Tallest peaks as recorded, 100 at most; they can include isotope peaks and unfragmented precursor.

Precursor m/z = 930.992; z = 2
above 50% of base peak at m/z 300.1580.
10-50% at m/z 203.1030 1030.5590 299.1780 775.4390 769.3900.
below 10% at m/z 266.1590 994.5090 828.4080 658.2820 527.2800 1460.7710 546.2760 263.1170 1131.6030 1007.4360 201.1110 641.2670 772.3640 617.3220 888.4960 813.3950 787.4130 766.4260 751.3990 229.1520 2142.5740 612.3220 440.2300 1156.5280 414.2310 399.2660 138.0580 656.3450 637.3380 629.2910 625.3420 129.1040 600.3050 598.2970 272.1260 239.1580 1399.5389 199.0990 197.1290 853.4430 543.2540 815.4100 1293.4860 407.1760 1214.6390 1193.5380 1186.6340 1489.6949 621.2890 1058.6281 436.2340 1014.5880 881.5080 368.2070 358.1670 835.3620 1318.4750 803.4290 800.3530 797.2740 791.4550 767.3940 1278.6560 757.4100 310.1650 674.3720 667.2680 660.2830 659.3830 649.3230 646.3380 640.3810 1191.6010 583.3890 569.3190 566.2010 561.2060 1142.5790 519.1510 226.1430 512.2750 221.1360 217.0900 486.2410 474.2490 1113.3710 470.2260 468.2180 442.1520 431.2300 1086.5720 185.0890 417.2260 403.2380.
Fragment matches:
ion	m/z
y2 +PS	203.1030
y3 +P	300.1580
b5	617.3220
b6 +G	674.3720
b7 +I	787.4130
b9 +KD	1030.5590
b11 +PS	1214.6390
b13 +VF	1460.7710
y2-H2O	185.0890
y8-H2O	813.3950
y15-NH3 2+	791.4550
b3-H2O	358.1670
b4-H2O	486.2410
b5-NH3	600.3050
b6-H2O	656.3450
a11	1186.6340
internal GIKD	414.2310
internal PSVF	431.2300
Possible peptides:
* FDIQLGIKDPSVFTPPS, 99%
PTMs: none
Molecular formula: C87H133N19O26
Share of listed intensity explained: 35%
Cleavages seen: 8 of 16
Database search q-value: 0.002
Order taken from the database: F1-L5, K8-D9, P10-S11, V12-F13, P16-S17

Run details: Source organism: Homo sapiens. The sample: run type: fraction series; strain: IHW09063; material: HLA-homozygous B lymphoblastoid cells; medium: RPMI with 15% fetal bovine serum and sodium pyruvate; extract: HLA-DQ-bound peptides (SPVL3 antibody affinity eluate); fraction: RP-HPLC fraction 24. Prep note: protease digestion skipped. MS used: TripleTOF 5600.